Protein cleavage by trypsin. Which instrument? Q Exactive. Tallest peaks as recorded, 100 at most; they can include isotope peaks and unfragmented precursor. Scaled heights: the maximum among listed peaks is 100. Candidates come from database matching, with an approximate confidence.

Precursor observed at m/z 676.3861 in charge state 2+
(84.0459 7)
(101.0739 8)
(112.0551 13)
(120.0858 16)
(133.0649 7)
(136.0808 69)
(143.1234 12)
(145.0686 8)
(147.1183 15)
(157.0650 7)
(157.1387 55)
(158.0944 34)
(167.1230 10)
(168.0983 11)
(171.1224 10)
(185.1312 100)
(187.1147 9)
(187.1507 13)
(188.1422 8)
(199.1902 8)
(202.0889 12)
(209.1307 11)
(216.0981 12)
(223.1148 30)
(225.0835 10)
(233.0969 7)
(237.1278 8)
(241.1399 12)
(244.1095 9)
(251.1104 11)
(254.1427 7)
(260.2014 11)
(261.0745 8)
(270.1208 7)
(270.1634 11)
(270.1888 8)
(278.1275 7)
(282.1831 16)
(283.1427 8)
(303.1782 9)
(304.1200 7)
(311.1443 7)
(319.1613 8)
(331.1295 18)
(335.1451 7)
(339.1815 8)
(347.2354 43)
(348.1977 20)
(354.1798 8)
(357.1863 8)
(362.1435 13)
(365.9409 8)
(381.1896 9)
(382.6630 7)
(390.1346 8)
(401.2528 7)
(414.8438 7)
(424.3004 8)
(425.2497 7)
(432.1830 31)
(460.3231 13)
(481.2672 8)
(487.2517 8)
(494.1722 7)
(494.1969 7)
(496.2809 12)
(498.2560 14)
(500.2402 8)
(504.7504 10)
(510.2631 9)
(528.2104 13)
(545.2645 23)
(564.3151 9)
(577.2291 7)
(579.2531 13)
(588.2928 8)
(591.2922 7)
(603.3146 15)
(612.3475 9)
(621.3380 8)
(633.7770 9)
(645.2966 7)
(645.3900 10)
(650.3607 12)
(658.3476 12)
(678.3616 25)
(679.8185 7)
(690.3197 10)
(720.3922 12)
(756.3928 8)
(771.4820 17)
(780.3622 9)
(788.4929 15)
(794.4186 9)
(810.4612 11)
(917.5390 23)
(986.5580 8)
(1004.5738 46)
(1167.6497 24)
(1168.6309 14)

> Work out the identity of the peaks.
147.1183 y1 +K, 260.2014 y2 +L, 347.2354 y3 +S, 460.3231 y4 +I, 788.4929 y7 +NTL, 917.5390 y8 +E, 1004.5738 y9 +S, 1167.6497 y10 +Y, 185.1312 b2 +AI, 348.1977 b3 +Y, 771.4820 y7-NH3, 986.5580 y9-H2O, 167.1230 b2-H2O, 157.1387 a2, 331.1295 int(SEN), 432.1830 int(SENT), 494.1969 int(YSEN), 84.0459 imm(E-H2O), 136.0808 imm(Y)

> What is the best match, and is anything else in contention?
AIYSENTLISLK (prob. 0.99)